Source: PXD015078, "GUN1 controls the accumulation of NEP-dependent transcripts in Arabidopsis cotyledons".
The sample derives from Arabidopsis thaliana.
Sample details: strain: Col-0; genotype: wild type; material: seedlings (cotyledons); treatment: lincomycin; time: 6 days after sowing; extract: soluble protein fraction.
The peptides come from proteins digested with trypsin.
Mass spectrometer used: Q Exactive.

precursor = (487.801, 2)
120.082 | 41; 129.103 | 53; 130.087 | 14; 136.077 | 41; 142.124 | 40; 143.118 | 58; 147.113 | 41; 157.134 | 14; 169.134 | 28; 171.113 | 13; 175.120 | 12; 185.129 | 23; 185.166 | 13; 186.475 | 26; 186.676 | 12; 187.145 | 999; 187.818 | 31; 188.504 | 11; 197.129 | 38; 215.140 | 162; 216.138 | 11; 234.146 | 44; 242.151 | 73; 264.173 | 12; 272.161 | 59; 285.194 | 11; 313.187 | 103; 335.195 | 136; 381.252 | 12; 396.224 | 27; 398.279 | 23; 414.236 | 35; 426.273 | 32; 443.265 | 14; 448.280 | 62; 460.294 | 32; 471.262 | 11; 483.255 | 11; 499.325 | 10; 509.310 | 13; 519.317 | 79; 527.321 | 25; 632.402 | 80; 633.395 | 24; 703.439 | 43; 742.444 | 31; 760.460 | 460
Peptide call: TLGALALTSK
Est. probability: 0.99
Mods: none
Bonds covered: 8 of 9
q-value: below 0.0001
Observed mass: 973.587 Da
Residues whose order the peaks leave open: T1-L2
Assigned peaks:
a2: 187.145
y8: 760.460
b2: 215.140
y3: 335.195
int GALA: 313.187
y6: 632.402
y5: 519.317
int LGA: 242.151
y4: 448.280
b3: 272.161
int LG-CO: 143.118
y1-H2O: 129.103
y2: 234.146
y7: 703.439
y1: 147.113
b2-H2O: 197.129
y8-H2O: 742.444
b6: 527.321
int AL: 185.129
int AL-CO: 157.134
y1-NH3: 130.087
b6-H2O: 509.310
int LG: 171.113
y2-H2O: 216.138
a6: 499.325